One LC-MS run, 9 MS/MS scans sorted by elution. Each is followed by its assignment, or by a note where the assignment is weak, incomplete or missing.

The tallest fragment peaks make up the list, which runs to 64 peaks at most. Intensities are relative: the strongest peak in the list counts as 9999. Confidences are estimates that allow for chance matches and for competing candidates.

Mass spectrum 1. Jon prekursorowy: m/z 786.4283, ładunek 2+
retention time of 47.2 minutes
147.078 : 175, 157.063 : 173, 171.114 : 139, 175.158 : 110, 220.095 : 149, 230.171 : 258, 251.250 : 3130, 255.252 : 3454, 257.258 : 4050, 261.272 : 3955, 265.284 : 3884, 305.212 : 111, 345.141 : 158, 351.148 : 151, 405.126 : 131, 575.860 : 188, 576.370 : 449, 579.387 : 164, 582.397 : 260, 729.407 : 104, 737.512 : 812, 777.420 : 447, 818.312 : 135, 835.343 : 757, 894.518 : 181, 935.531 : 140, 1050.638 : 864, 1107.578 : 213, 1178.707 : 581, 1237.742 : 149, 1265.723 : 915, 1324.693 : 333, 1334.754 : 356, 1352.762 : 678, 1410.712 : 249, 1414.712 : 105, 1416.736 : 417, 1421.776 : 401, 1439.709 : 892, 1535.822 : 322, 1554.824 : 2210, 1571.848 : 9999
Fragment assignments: 220.10 y2 | 835.34 y9 | 737.51 b1 | 1050.64 b4 | 1178.71 b6 | 1265.72 b7 | 1352.76 b8 | 818.31 y9-NH3 | 1334.75 b8-H2O | 1421.78 b9-H2O | 1237.74 a7 | 777.42 precursor-H2O++ | 1571.85 precursor | 305.21 tag ion
Top hit: [TMTpro]-K[TMTpro]PTDGASSSN
Confidence: leaning

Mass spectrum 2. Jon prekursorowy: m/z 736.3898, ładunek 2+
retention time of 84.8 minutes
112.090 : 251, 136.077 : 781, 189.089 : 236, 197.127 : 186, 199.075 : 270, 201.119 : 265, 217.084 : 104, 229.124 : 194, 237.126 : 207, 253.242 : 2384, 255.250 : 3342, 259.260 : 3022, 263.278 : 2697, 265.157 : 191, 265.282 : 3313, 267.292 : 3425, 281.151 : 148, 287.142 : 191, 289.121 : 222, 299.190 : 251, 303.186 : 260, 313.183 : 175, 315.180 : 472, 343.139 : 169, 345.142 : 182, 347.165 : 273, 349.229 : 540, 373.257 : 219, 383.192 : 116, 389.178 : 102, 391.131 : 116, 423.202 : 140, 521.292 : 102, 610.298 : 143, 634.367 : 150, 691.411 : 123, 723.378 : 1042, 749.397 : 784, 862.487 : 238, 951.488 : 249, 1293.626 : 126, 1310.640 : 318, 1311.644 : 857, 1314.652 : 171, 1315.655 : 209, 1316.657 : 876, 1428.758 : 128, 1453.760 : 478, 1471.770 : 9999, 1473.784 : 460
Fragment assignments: 610.30 y5 | 723.38 y6 | 951.49 y8 | 521.29 b2 | 634.37 b3 | 749.40 b4 | 862.49 b5 | 1471.77 precursor | 136.08 immonium Y
Top hit: [TMTpro]-SELDLTYGNR
Confidence: tentative

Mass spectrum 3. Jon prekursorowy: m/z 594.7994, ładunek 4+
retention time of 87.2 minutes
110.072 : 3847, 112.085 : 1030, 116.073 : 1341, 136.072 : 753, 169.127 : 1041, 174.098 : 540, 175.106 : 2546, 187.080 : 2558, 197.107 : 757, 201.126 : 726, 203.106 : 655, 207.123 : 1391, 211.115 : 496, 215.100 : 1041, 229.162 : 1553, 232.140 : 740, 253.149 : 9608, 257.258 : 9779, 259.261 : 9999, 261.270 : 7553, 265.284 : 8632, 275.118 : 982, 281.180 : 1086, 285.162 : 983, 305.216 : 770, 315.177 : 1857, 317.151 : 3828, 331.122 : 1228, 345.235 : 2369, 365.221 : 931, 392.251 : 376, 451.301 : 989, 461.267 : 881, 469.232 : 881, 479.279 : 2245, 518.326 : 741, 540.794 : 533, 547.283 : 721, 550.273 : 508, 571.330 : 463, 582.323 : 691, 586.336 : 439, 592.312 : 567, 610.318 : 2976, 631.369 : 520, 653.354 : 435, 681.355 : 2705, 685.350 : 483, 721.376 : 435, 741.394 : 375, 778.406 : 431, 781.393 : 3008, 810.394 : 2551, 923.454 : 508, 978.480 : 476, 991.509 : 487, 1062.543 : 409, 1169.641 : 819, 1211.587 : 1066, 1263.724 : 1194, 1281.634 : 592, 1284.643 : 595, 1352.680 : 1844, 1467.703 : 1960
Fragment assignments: 232.14 y2 | 547.28 y5 | 781.39 y7 | 1281.63 y12 | 1352.68 y13 | 1467.70 y14 | 392.25 b1 | 479.28 b2 | 610.32 b3 | 681.36 b4 | 810.39 b5 | 991.51 y9-NH3 | 1062.54 y10-NH3 | 461.27 b2-H2O | 592.31 b3-H2O | 582.32 a3 | 110.07 immonium H | 305.22 tag ion
Top hit: [TMTpro]-SSMAEVDAAMAARPHSIDGR
Confidence: confident
Modifications: a TMTpro tag on the N-terminus
Calculated monoisotopic mass: 2375.1647 Da
Source protein: Heterogeneous nuclear ribonucleoproteins A2/B1 (Hnrnpa2b1, A0A8C2MXI6)

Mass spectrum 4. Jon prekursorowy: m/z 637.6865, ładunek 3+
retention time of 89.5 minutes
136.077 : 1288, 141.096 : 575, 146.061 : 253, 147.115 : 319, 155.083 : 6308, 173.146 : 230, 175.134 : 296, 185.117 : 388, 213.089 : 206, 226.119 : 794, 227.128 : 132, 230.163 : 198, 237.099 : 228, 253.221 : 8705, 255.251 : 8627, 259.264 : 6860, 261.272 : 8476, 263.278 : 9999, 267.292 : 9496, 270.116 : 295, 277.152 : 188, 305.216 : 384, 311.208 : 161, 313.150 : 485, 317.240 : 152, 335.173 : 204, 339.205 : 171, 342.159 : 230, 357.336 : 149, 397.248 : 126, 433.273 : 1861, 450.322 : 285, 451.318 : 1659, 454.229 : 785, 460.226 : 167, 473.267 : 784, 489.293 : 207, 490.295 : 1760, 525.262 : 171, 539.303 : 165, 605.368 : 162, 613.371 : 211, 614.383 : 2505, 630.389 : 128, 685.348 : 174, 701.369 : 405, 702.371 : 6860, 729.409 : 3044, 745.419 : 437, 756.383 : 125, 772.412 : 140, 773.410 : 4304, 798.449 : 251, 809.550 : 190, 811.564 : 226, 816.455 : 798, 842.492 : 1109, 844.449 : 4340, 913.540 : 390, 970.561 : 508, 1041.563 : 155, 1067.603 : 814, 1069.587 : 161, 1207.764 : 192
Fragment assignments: 451.32 y1 | 614.38 y2 | 729.41 y3 | 842.49 y4 | 913.54 y5 | 970.56 y6 | 1067.60 y7 | 433.27 b1 | 490.30 b2 | 702.37 b4 | 773.41 b5 | 844.45 b6 | 473.27 b2-NH3 | 685.35 b4-NH3 | 756.38 b5-NH3 | 745.42 a5 | 816.46 a6 | 226.12 internal APG | 339.21 internal PGAL | 454.23 internal PGALD | 136.08 immonium Y | 305.22 tag ion
Top hit: [TMTpro]-QGPDAAPGALDYK[TMTpro]
Confidence: confident
Modifications: a TMTpro tag on the N-terminus and a TMTpro tag on K13
Calculated monoisotopic mass: 1910.0395 Da

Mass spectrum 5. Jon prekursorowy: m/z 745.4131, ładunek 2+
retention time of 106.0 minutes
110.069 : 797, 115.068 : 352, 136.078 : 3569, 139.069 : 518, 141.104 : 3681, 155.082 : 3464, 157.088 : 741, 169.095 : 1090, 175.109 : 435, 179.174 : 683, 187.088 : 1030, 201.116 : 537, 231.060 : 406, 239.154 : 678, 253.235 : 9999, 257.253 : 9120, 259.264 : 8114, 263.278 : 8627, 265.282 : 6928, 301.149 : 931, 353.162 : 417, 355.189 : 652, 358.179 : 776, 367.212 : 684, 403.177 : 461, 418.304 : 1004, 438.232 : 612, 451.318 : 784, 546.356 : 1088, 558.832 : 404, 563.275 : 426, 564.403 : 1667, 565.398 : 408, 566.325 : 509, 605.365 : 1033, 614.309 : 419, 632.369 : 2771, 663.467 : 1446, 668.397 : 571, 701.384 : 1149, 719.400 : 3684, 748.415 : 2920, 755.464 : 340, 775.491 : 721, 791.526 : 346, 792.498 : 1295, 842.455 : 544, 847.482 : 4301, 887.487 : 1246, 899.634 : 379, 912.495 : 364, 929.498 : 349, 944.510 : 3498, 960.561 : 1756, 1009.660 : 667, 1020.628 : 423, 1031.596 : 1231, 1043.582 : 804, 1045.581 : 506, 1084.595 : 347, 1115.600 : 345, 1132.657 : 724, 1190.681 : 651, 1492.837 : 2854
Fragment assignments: 301.15 y3 | 358.18 y4 | 418.30 b1 | 546.36 b2 | 748.42 b4 | 847.48 b5 | 960.56 b6 | 1031.60 b7 | 1132.66 b8
Top hit: [TMTpro]-LQSDVLATGPAN
Confidence: leaning

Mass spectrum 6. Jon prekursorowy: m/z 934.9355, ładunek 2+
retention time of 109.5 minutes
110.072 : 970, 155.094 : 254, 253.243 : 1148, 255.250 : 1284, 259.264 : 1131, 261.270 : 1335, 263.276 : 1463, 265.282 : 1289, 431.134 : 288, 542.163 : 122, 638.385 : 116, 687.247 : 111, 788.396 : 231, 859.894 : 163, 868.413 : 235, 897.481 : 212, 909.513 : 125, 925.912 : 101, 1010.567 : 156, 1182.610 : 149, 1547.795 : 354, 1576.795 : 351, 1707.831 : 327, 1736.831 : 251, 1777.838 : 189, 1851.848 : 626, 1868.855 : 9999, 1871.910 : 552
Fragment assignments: 431.13 y3 | 687.25 y5 | 638.39 b3 | 897.48 b5 | 1010.57 b6 | 1182.61 b8 | 788.40 b11++ | 868.41 b12++ | 542.16 y4-NH3 | 859.89 b12-NH3++ | 1868.86 precursor | 110.07 immonium H
Top hit: [TMTpro]-FSVC[Carbamidomethyl]VLGDQQHC[Carbamidomethyl]D
Confidence: fairly confident
Modifications: a TMTpro tag on the N-terminus, carbamidomethylation on C4 and carbamidomethylation on C12
Calculated monoisotopic mass: 1867.8518 Da

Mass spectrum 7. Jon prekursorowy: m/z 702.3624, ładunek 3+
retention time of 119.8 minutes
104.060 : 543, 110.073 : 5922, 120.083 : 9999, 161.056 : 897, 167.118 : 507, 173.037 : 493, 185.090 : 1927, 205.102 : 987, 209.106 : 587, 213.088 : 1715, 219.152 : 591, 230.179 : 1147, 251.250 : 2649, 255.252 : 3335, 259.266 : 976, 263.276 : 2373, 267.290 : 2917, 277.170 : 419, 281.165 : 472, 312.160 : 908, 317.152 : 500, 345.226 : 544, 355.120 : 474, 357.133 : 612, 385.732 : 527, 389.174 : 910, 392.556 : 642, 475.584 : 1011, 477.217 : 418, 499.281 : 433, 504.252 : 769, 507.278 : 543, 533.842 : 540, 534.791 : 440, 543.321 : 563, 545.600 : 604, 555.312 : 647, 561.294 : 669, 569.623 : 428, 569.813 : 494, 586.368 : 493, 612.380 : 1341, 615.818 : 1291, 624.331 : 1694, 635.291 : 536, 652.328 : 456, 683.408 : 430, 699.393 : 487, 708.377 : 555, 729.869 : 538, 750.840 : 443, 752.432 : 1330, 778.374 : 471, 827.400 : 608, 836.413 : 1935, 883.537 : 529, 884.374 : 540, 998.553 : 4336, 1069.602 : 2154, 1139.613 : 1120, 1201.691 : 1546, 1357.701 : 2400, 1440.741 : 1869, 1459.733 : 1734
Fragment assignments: 612.38 b3 | 385.73 b5++ | 883.54 b6 | 998.55 b7 | 1069.60 b8 | 1357.70 b10 | 729.87 b11++ | 752.43 b5-H2O | 1440.74 b11-H2O | 827.40 b13-NH3++ | 110.07 immonium H | 120.08 immonium F
Top hit: [TMTpro]-GIHSAIDAC[Carbamidomethyl]QTPDVVFA
Confidence: tentative

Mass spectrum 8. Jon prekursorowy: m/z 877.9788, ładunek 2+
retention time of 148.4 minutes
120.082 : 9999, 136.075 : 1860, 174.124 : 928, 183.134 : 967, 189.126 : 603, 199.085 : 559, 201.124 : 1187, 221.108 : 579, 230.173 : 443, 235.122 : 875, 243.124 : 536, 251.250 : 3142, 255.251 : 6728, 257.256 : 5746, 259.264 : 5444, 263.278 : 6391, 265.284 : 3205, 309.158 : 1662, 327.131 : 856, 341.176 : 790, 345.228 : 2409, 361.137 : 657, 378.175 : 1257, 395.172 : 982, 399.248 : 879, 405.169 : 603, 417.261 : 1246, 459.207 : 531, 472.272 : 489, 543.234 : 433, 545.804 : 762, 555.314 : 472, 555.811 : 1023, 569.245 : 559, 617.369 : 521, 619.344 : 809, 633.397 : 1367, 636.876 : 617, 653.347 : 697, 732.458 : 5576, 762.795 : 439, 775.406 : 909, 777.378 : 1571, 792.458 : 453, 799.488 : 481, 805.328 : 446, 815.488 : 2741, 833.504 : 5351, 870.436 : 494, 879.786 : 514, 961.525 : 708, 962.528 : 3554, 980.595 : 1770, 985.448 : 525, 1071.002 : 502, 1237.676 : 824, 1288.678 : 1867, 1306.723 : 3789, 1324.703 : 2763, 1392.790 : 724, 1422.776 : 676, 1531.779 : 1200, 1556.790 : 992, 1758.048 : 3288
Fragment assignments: 189.13 y2 | 633.40 b4 | 732.46 b5 | 833.50 b6 | 1237.68 b9 | 1324.70 b10 | 815.49 b6-H2O | 120.08 immonium F
Top hit: [TMTpro]-GIGTVTFEQSIEAV
Confidence: leaning

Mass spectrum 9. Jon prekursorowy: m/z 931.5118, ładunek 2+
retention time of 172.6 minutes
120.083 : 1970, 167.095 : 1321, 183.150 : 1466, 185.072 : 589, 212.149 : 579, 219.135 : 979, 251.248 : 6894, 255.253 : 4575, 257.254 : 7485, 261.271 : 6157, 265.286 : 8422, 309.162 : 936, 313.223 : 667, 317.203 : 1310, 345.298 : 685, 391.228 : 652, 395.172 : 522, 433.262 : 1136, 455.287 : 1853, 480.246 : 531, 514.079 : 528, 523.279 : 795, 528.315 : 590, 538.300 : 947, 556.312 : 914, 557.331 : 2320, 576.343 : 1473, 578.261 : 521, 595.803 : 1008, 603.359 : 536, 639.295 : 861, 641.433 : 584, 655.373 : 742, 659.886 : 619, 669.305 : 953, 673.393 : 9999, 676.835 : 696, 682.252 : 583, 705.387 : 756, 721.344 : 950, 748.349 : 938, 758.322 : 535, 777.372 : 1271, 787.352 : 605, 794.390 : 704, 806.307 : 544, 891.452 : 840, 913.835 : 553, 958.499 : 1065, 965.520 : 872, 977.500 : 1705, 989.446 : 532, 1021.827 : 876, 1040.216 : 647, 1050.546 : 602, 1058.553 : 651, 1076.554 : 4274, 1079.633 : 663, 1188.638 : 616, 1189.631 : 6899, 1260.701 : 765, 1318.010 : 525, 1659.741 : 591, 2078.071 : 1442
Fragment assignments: 219.14 y2 | 576.34 y5 | 673.39 y6 | 777.37 b4 | 977.50 b6 | 1076.55 b7 | 1189.63 b8 | 655.37 y6-H2O | 1058.55 b7-H2O | 556.31 internal PPLFT | 120.08 immonium F
Top hit: [TMTpro]-NNEDISVIPPLFTV
Confidence: leaning

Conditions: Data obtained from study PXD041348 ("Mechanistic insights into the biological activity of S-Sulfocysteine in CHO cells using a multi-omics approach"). The biological source of the sample is Cricetulus griseus. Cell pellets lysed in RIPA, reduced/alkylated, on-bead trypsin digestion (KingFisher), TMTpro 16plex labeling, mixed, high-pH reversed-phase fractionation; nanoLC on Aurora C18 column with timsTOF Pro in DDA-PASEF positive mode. Recorded for this sample: run type: fraction series; strain: CHO-K1 GS; material: cells; extract: tryptic peptides, high pH reversed-phase fraction; fraction: fraction 2. Proteins were subjected to digestion with trypsin. Run on timsTOF Pro.